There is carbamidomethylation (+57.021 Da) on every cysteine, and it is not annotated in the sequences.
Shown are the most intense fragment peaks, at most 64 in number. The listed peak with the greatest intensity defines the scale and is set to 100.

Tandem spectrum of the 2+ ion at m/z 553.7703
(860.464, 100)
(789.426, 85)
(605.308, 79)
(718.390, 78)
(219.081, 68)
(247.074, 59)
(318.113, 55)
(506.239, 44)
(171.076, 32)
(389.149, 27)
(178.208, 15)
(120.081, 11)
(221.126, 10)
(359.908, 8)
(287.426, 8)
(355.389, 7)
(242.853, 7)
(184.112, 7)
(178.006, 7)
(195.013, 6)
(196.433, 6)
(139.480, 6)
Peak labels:
m/z 506.239: y4
m/z 605.308: y5
m/z 718.390: y6
m/z 789.426: y7
m/z 860.464: y8
m/z 247.074: b2
m/z 318.113: b3
m/z 389.149: b4
m/z 219.081: a2
Interpretation: DMAALVEAMR [very high]
Modified residues: none
Chemical formula: C45H79N13O15S2
Calculated mass: 1105.5260 Da
Explained intensity: 82%
Bond coverage: 5 of 9
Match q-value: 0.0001
Neutral mass: 1105.526 Da

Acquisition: Species listed for the study: Spodoptera frugiperda and Trichoplusia ni. Conditions of this sample: strain: High Five; material: cells; extract: tryptic peptides, high pH reversed-phase prefractionated; method: MaxQuant Andromeda peak list, HCD FTMS. The proteins underwent trypsin digestion. Fragments with a clear isotope pattern were recalculated as singly charged ions.